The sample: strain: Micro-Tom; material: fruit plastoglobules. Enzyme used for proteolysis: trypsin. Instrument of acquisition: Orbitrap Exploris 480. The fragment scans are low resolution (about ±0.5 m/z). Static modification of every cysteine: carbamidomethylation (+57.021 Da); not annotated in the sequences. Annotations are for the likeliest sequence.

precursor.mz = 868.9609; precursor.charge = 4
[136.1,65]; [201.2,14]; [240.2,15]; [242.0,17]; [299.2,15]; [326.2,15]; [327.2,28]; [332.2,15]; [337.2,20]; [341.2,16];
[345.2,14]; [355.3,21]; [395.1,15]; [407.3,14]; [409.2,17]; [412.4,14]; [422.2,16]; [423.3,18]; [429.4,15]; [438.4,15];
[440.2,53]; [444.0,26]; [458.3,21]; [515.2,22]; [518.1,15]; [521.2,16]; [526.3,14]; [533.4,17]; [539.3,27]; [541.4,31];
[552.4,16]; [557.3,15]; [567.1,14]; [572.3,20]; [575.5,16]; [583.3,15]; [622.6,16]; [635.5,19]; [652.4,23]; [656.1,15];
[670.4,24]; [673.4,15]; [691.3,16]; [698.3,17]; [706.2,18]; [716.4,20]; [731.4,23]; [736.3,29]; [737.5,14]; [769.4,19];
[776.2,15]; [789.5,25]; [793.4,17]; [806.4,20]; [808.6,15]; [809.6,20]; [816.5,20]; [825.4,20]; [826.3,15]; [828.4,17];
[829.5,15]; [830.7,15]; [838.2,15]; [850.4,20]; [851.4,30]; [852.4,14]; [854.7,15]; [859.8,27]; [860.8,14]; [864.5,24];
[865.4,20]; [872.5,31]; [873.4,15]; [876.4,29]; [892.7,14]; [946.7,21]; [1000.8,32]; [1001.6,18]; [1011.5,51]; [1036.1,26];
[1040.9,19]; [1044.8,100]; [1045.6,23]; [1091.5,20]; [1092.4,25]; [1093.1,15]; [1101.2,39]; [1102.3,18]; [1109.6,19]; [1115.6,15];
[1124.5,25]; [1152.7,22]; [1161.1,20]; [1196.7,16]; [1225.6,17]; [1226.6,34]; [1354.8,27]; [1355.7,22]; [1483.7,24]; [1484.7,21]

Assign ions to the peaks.
y3: 332.2
y7: 736.3
y8: 864.5
y9: 1011.5
y11: 1225.6
y13: 1483.7
y15^2+: 872.5
y18^2+: 1000.8
y19^2+: 1044.8
y20^2+: 1101.2
b2: 242.0
b3: 355.3
b6: 670.4
b11: 1109.6
b5-NH3: 552.4
b6-H2O: 652.4
a3: 327.2
a5: 541.4
b21-H2O^2+ or y31^3+: 1115.6
y10 or b21^2+: 1124.5
imm(Y): 136.1
y7 isotope: 737.5
y13 isotope: 1484.7

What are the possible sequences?
QLLLTTPGLGDYISGSILFEETLFQSTTDGKK [very strong, 99%]

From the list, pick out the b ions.
b2, b3, b6 and b11.